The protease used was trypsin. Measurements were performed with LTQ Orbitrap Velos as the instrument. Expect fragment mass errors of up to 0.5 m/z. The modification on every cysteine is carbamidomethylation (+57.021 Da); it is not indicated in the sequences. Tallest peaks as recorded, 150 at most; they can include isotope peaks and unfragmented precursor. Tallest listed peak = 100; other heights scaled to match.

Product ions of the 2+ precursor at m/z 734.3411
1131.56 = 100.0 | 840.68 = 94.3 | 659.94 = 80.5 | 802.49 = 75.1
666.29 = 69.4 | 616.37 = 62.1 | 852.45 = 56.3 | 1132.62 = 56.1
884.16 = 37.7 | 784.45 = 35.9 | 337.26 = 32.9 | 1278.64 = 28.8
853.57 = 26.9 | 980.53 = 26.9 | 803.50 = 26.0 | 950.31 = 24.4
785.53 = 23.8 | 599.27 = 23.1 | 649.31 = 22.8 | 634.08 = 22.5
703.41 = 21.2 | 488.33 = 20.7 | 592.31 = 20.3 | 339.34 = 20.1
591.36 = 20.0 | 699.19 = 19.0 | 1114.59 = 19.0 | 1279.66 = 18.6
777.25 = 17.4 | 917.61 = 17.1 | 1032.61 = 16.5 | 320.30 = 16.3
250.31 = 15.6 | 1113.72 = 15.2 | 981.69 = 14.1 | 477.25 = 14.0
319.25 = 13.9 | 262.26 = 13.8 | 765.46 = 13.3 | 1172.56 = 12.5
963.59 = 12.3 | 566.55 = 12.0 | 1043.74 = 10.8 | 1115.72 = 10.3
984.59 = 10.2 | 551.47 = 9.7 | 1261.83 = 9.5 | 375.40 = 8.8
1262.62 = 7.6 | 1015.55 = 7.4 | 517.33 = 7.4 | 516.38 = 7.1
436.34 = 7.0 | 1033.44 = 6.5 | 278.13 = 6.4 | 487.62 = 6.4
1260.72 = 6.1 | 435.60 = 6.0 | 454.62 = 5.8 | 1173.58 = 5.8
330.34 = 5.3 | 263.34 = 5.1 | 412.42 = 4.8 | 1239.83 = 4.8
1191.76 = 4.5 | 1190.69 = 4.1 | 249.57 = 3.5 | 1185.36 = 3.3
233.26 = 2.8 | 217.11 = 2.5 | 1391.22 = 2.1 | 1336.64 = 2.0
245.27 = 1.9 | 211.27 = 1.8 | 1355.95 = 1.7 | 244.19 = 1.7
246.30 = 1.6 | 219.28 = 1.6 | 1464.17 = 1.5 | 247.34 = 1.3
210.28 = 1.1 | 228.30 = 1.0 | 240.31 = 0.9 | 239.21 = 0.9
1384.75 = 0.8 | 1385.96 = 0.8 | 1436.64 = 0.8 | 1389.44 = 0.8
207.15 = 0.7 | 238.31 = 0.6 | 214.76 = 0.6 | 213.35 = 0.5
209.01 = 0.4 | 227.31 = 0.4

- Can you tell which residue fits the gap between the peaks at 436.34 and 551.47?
  Here the gap is 115.13, a match for aspartate (D) with its residue mass of 115.03.

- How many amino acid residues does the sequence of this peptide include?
  Residue count: 13.

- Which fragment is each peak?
    250.31 a2
  278.13 b2
  319.25 y3-H2O
  337.26 y3
  375.40 b3
  436.34 y4
  488.33 b4
  551.47 y5
  599.27 b5-NH3
  616.37 b5
  649.31 y6-NH3
  666.29 y6
  703.41 b6
  765.46 y7
  784.45 b7-H2O
  802.49 b7
  803.50 b7 M+1
  852.45 y8
  853.57 y8 M+1
  917.61 b8
  980.53 y9
  981.69 y9 M+1
  1015.55 b9-NH3
  1032.61 b9
  1033.44 b9 M+1
  1114.59 b10-NH3
  1115.72 b10-NH3 M+1
  1131.56 b10
  1132.62 b10 M+1
  1172.56 y11-H2O
  1190.69 y11
  1260.72 b11-H2O
  1278.64 b11
  1279.66 b11 M+1

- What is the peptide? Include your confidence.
  NYPLQSVDDVFNG
How sure: 99%

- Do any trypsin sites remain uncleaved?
  No, none.

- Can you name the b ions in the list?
  b2, b3, b4, b5, b6, b7, b8, b9, b10 and b11.